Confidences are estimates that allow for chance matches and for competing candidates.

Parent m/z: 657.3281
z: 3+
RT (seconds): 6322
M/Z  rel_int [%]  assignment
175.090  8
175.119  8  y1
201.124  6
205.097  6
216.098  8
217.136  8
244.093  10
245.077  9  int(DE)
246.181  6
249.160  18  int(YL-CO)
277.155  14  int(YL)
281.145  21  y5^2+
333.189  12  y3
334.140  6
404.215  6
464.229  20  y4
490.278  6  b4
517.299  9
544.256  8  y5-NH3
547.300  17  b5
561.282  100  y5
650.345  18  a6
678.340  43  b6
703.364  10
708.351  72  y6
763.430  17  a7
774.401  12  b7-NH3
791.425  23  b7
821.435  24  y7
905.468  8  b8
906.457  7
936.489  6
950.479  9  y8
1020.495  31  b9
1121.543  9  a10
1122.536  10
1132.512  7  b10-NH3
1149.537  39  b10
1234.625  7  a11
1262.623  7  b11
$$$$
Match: RGYLGMLNDEIFPMTGR 0.99
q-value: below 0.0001 | Source protein: ATP-dependent 6-phosphofructokinase (pfkA, Q8RG98) | Residues: 40-56 | Order not shown by the fragments: R1-L4, T15-G16

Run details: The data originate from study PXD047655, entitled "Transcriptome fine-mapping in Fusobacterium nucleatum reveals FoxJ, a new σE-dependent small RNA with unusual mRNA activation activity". Derived from Fusobacterium nucleatum subsp. nucleatum ATCC 23726. Sample conditions: strain: ATCC 23726; material: cells; genome: NZ_CP028109.1. The peptides come from proteins digested with trypsin. Note that the data were acquired on Orbitrap Fusion with HCD fragmentation.